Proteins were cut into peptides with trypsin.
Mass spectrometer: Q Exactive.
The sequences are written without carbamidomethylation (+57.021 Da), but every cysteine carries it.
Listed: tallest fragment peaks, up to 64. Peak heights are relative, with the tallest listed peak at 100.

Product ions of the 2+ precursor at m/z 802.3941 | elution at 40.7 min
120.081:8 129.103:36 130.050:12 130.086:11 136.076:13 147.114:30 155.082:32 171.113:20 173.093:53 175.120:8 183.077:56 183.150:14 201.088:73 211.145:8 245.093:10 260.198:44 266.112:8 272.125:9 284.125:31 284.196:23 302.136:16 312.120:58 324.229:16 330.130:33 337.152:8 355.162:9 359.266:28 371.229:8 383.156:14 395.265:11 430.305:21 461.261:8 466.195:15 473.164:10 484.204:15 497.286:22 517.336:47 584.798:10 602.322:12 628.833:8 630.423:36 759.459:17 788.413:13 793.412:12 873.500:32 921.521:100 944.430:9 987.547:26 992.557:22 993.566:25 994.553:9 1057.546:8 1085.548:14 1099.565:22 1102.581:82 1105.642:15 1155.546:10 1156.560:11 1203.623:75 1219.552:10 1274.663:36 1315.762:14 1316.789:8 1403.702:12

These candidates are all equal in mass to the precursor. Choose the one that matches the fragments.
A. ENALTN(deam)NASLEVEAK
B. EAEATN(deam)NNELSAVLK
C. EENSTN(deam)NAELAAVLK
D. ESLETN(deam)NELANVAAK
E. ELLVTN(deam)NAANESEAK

B

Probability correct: 0.95
What each peak is: y1 (147.11); y2 (260.20); y3 (359.27); y4 (430.31); y5 (517.34); y6 (630.42); y7 (759.46); y8 (873.50); y9 (987.55); y10 (1102.58); y11 (1203.62); y11^2 (602.32); y12 (1274.66); y13 (1403.70); b2 (201.09); b3 (330.13); y1-H2O (129.10); y1-NH3 (130.09); y7-H2O^2 (371.23); y10-NH3 (1085.55); y12-H2O^2 (628.83); b2-H2O (183.08); b3-H2O (312.12); b4-H2O (383.16); b5-H2O (484.20); a2 (173.09); a3 (302.14); internal AV (171.11); internal AEA (272.13); internal AVL (284.20); internal N(deam)NNE (473.16)